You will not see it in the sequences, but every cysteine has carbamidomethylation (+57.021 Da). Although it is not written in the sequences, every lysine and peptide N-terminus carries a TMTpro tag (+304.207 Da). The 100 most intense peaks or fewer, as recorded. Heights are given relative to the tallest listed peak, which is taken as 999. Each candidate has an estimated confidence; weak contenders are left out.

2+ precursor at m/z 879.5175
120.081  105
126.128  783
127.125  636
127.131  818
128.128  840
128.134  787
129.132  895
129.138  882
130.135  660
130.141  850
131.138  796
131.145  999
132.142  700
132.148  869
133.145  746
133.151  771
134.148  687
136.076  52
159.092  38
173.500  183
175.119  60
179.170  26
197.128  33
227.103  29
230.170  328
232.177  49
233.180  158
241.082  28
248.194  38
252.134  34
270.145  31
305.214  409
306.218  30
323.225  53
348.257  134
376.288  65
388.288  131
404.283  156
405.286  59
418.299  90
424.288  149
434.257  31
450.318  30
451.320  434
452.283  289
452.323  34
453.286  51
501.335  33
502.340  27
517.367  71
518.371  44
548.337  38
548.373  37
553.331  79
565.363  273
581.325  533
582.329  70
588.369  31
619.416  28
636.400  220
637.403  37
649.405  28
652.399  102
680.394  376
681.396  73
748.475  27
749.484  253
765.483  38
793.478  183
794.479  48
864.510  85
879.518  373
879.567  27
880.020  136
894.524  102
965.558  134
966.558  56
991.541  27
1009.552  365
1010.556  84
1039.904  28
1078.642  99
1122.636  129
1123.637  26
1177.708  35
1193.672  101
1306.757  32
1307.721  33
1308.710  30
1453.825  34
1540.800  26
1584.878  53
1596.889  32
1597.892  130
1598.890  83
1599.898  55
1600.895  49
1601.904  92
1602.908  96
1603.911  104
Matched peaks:
m/z 451.320: y1
m/z 565.363: y2
m/z 636.400: y3
m/z 749.484: y4
m/z 864.510: y5
m/z 965.558: y6
m/z 1078.642: y7
m/z 1177.708: y8
m/z 1306.757: y9
m/z 452.283: b1
m/z 581.325: b2
m/z 680.394: b3
m/z 793.478: b4
m/z 894.524: b5
m/z 1009.552: b6
m/z 1122.636: b7
m/z 1193.672: b8
m/z 1307.721: b9
m/z 548.337: y2-NH3
m/z 991.541: b6-H2O
m/z 424.288: a1
m/z 553.331: a2
m/z 652.399: a3
m/z 765.483: a4
m/z 879.518: prec²⁺
m/z 120.081: imm(F)
m/z 305.214: whole tag
m/z 126.128: reporter
m/z 127.125: reporter
m/z 127.131: reporter
m/z 128.128: reporter
m/z 128.134: reporter
m/z 129.132: reporter
m/z 129.138: reporter
m/z 130.135: reporter
m/z 130.141: reporter
m/z 131.138: reporter
m/z 131.145: reporter
m/z 132.142: reporter
m/z 132.148: reporter
m/z 133.145: reporter
m/z 133.151: reporter
m/z 134.148: reporter
m/z 306.218: whole tag M+1
m/z 452.323: y1 M+1
m/z 453.286: b1 M+1
m/z 582.329: b2 M+1
m/z 637.403: y3 M+1
m/z 681.396: b3 M+1
m/z 794.479: b4 M+1
m/z 880.020: prec²⁺ M+1
m/z 966.558: y6 M+1
m/z 1010.556: b6 M+1
m/z 1123.637: b7 M+1
Proposed peptide: FEVLTDLANK 99%
Calculated monoisotopic mass: 1757.0220 Da; Bonds covered: 9 of 9; Species: Rattus norvegicus; Order taken from the database: none

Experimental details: This one is from Rattus norvegicus. The sample: material: whole brain. Protein cleavage by trypsin. The measurements used Orbitrap Fusion as the mass spectrometer and HCD for fragmentation.